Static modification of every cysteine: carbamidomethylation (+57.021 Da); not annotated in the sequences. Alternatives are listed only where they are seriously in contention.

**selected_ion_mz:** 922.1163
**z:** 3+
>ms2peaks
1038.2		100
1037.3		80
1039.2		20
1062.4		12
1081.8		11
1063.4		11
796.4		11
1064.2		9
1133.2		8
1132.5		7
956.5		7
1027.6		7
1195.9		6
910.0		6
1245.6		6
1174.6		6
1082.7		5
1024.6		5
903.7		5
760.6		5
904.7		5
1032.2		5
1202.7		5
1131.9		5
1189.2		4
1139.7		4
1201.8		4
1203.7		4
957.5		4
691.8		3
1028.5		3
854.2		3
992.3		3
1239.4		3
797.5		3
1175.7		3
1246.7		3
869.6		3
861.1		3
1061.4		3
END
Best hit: GFGILDVGFRDDKVAFACGGSGSLYR, 90%
PTMs: only the fixed ones | Elemental formula: C123H186N34O37S | Calculated monoisotopic mass: 2763.3439 Da | Cleavages seen: 7 of 25 | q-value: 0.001
Annotation:
760.6 b14^2+
796.4 y8
797.5 y8 M+1
869.6 b16^2+
956.5 y9
957.5 y9 M+1
1027.6 y10
1028.5 y10 M+1
1032.2 y19^2+
1081.8 y20^2+
1174.6 y11
1175.7 y11 M+1
1245.6 y12
1246.7 y12 M+1

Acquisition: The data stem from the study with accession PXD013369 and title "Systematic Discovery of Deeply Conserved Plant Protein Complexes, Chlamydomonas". The material is from Chlamydomonas reinhardtii. The sample: run type: fraction series; strain: UTEX 2337 (cell wall-less); material: whole cells; extract: nuclear extract (CelLytic PN kit); method: size exclusion fractionation (BioSep-SEC-s4000), Orbitrap Fusion; fraction: 34. Digestion enzyme: trypsin. Fragment masses are of low resolution, good to about 0.5 m/z.